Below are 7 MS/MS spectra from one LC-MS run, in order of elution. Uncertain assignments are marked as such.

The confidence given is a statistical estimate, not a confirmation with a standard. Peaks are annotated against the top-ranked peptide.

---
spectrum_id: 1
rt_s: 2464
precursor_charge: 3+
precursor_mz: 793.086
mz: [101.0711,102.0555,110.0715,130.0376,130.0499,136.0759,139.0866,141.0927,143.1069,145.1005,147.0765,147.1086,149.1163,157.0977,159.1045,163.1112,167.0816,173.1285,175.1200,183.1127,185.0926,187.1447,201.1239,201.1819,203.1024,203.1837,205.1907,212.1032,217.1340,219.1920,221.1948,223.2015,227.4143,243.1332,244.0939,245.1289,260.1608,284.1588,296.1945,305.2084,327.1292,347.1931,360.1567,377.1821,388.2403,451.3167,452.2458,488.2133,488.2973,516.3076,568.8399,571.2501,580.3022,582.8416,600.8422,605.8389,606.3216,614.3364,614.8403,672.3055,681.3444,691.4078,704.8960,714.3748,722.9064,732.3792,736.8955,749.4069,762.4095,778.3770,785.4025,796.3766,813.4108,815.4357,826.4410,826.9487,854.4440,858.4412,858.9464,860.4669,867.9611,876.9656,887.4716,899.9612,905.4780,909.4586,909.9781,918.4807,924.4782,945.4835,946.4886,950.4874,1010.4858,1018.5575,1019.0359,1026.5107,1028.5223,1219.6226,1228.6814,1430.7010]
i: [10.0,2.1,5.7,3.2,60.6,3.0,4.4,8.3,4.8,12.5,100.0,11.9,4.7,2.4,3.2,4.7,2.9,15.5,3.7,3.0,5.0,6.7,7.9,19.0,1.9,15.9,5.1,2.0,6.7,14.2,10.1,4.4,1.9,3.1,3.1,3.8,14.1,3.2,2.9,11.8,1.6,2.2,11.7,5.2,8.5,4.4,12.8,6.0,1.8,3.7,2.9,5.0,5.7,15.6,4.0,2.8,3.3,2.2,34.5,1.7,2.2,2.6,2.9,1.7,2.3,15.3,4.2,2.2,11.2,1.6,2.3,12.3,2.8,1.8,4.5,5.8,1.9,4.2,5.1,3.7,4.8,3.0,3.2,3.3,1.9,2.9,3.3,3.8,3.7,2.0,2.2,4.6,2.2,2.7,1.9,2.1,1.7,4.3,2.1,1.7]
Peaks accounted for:
147.0765  y(1) +Q
260.1608  y(2) +L
347.1931  y(3) +S
452.2458  b(1) +[+304.2054]-M[+15.9949]
580.3022  b(2) +Q
681.3444  b(3) +T
796.3766  b(4) +D
1228.6814  b(5) +K[+304.2054]
614.8403  b(5)^2
736.8955  b(7)^2 +PF
858.4412  b(9)^2 +DQ
130.0499  y(1)-NH3
243.1332  y(2)-NH3
516.3076  b(2)-CH4SO
732.3792  b(4)-CH4SO
778.3770  b(4)-H2O
605.8389  b(5)-H2O^2
606.3216  b(5)-NH3^2
785.4025  b(8)-H2O^2
899.9612  b(10)-H2O^2
950.4874  b(11)-H2O^2
488.2133  internal PFDQ
101.0711  Q immonium
305.2084  cleaved tag
858.9464  b(9)^2 iso1
Hits:
1) [+304.2054]-M[+15.9949]QTDK[+304.2054]PFDQTTISLQ [0.99]

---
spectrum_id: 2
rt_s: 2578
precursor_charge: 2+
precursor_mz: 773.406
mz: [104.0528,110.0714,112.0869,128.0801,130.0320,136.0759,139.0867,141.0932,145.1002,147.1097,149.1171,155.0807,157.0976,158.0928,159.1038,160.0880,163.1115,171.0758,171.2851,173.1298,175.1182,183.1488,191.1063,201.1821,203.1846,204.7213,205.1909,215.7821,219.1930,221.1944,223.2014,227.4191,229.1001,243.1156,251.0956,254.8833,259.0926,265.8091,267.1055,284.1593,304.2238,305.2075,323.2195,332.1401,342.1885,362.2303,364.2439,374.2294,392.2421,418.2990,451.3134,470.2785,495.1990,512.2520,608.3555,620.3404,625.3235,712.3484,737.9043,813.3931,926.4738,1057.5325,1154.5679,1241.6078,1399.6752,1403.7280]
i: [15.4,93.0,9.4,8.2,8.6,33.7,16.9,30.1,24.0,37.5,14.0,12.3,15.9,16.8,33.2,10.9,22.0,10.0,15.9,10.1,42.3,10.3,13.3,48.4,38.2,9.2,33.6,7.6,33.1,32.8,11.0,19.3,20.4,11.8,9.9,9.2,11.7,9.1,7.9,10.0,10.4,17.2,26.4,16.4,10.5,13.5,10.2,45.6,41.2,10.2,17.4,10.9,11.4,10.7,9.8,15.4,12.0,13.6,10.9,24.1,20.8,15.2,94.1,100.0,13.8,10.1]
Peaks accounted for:
175.1182  y(1) +R
625.3235  y(4) +IYC[+71.0371]
712.3484  y(5) +S
813.3931  y(6) +T
926.4738  y(7) +L
1057.5325  y(8) +M
1154.5679  y(9) +P
392.2421  b(1) +[+304.2054]-S
620.3404  b(3) +PM
158.0928  y(1)-NH3
332.1401  y(2)-NH3
495.1990  y(3)-NH3
364.2439  a(1)
104.0528  M immonium
112.0869  R-NH3 immonium
136.0759  Y immonium
Hits:
1) [+304.2054]-SPMLTSIYC[+71.0371]R [0.75]

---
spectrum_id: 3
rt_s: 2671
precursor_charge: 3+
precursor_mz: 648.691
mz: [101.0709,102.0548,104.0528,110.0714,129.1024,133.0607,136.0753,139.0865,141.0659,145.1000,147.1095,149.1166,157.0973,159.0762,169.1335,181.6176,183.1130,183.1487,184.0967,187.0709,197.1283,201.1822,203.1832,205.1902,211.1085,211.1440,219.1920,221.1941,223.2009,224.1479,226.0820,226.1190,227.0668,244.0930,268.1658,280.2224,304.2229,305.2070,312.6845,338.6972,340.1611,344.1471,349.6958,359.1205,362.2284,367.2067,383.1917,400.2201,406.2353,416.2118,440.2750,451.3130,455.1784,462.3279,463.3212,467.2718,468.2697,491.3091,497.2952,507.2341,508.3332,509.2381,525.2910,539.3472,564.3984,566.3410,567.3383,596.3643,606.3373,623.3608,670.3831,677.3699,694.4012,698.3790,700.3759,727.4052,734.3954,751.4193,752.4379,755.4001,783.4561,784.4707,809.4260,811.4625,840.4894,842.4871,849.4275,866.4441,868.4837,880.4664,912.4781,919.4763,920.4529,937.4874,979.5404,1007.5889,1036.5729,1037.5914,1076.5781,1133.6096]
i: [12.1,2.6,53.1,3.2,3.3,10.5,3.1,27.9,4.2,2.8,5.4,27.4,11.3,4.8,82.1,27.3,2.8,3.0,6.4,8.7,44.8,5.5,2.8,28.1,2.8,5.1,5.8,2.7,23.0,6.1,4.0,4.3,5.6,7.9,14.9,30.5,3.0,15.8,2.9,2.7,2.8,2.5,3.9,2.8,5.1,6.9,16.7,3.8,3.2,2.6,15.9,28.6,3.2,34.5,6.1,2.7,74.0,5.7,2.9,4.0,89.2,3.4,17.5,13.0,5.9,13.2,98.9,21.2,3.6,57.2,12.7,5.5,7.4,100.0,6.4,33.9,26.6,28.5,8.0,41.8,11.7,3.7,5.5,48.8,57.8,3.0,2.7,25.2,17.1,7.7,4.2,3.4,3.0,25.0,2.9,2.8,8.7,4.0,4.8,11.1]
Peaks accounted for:
451.3130  y(1) +K[+304.2054]
623.3608  y(2) +D[+57.0215]
751.4193  y(3) +Q
866.4441  y(4) +D
937.4874  y(5) +A
1133.6096  y(7) +PV
468.2697  b(1) +[+304.2054]-Y
567.3383  b(2) +V
698.3790  b(3) +M
811.4625  b(4) +L
1007.5889  b(6) +PV
606.3373  y(2)-NH3
734.3954  y(3)-NH3
367.2067  y(3)-H2O^2
849.4275  y(4)-NH3
919.4763  y(5)-H2O
920.4529  y(5)-NH3
440.2750  a(1)
539.3472  a(2)
670.3831  a(3)
159.0762  internal AD-CO
169.1335  internal PV-CO
183.1487  internal LP-CO
187.0709  internal AD
197.1283  internal PV
211.1440  internal LP
244.0930  internal DQ
268.1658  internal PVA
383.1917  internal PVAD
101.0709  Q immonium
104.0528  M immonium
136.0753  Y immonium
Hits:
1) [+304.2054]-YVMLPVADQD[+57.0215]K[+304.2054] [0.70]

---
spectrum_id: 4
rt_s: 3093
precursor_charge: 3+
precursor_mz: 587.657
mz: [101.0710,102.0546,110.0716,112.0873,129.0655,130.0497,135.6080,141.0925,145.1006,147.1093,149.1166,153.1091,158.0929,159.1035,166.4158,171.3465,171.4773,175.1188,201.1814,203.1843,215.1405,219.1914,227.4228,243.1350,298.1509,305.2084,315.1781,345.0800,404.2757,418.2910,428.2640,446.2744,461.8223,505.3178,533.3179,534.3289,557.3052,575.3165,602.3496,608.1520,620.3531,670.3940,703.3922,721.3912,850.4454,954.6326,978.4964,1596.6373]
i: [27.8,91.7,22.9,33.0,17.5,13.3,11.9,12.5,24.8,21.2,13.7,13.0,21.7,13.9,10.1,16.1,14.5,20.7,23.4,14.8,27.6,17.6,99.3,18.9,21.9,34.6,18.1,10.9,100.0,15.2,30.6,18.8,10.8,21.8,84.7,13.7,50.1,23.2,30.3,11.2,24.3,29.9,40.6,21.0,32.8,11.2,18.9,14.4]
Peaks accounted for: none
Hits: unknown

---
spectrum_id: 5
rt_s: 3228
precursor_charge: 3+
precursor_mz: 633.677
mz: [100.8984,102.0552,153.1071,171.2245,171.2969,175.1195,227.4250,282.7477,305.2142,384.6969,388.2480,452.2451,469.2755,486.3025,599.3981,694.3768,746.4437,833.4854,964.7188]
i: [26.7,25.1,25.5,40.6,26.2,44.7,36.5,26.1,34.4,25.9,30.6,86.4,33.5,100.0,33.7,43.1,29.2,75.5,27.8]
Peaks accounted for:
175.1195  y(1) +R
486.3025  y(4) +PTL
599.3981  y(5) +L
746.4437  y(6) +F
833.4854  y(7) +S
452.2451  b(1) +[+304.2054]-M[+15.9949]
694.3768  b(3) +IE
469.2755  y(4)-NH3
102.0552  E immonium
305.2142  cleaved tag
Hits:
1) [+304.2054]-M[+15.9949]IEN[+0.9840]GSLSFLPTLR [0.80]
2) [+304.2054]-M[+15.9949]IENGSLSFLPTLR selected as M+1 [0.05]

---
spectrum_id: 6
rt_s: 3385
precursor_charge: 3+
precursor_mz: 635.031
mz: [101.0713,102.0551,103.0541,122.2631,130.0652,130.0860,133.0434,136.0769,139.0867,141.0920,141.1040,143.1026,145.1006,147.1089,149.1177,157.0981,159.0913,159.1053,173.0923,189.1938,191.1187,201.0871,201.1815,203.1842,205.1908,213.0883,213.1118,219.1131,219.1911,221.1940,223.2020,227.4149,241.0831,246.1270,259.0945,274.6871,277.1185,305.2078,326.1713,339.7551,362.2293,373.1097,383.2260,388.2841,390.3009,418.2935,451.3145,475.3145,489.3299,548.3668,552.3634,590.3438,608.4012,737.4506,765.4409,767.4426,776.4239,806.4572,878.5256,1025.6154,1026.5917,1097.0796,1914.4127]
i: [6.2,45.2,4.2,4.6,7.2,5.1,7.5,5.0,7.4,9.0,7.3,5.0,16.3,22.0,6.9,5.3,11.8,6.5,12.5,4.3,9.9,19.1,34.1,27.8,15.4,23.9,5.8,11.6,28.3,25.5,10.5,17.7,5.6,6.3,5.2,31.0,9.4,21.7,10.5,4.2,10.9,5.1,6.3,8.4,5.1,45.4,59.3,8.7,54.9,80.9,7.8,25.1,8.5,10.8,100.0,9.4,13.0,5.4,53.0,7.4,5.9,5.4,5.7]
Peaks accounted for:
451.3145  y(1) +K[+304.2054]
548.3668  y(2) +P
274.6871  y(2)^2
806.4572  y(4) +EE
418.2935  b(1) +[+304.2054]-L
489.3299  b(2) +A
765.4409  b(4) +FE
878.5256  b(5) +L
390.3009  a(1)
608.4012  a(3)
173.0923  internal AE-CO
201.0871  internal AE
219.1131  internal AF
277.1185  internal FE
102.0551  E immonium
305.2078  cleaved tag
Hits:
1) [+304.2054]-LAFELFAEEPK[+304.2054] selected as M+1 [0.99]

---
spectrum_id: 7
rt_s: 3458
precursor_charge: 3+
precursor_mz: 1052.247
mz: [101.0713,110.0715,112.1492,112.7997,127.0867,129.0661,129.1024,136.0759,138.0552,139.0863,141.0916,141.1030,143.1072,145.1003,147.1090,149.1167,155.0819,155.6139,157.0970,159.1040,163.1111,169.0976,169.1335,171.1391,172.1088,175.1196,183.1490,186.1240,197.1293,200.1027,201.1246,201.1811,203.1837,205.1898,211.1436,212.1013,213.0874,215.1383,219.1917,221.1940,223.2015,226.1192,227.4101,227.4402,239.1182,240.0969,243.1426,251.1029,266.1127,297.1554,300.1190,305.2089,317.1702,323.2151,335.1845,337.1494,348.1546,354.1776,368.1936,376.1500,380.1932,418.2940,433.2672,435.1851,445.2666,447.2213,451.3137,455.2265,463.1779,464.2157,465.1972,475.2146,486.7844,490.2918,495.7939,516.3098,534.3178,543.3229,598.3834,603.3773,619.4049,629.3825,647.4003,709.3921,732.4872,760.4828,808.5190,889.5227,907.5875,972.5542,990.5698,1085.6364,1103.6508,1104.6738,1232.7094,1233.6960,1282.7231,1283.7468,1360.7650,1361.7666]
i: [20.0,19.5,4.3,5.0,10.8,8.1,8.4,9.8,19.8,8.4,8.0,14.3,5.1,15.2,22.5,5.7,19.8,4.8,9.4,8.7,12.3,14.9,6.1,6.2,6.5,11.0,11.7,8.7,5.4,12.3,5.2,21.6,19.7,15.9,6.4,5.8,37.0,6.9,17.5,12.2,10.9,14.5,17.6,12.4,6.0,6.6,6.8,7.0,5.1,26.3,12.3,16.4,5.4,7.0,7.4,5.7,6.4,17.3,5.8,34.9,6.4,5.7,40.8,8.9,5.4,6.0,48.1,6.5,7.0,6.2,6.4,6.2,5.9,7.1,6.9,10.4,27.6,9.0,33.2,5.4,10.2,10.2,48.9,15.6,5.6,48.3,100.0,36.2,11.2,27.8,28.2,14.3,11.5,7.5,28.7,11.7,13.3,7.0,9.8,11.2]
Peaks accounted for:
451.3137  y(1) +K[+304.2054]
598.3834  y(2) +F
808.5190  y(4) +PI
907.5875  y(5) +V
1282.7231  y(8) +PDY
433.2672  b(1) +[+304.2054]-Q
534.3178  b(2) +T
647.4003  b(3) +I
760.4828  b(4) +I
889.5227  b(5) +E
990.5698  b(6) +T
1103.6508  b(7) +L
1232.7094  b(8) +E
1360.7650  b(9) +Q
516.3098  b(2)-H2O
629.3825  b(3)-H2O
972.5542  b(6)-H2O
1085.6364  b(7)-H2O
619.4049  a(3)
732.4872  a(4)
127.0867  internal GP-CO
141.1030  internal PA-CO
155.0819  internal GP
169.0976  internal PA
169.1335  internal VP-CO
172.1088  internal AQ-CO
183.1490  internal PI-CO
197.1293  internal VP
200.1027  internal AQ
211.1436  internal PI
213.0874  internal PD
215.1383  internal TI
226.1192  internal GPA
297.1554  internal PAQ
300.1190  internal SPD
354.1776  internal QGPA
368.1936  internal PAQA
376.1500  internal PDY
463.1779  internal SPDY
475.2146  internal PDYV
101.0713  Q immonium
136.0759  Y immonium
305.2089  cleaved tag
1361.7666  b(9) iso1
Hits:
1) [+304.2054]-QTIIETLEQGPAQASPDYVPIFK[+304.2054] selected as M+1 [0.98]

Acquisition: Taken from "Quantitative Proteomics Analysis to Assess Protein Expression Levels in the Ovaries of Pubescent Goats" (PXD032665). The sample analysed here came from Capra hircus. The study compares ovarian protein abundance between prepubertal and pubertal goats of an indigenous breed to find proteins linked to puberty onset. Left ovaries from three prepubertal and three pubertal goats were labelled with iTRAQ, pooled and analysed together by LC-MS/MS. Recorded for this sample: strain: Anhui white goat; material: ovary; itraq mix: prepubertal and pubertal ovaries. The proteins had been digested by trypsin. Source instrument: Q Exactive HF.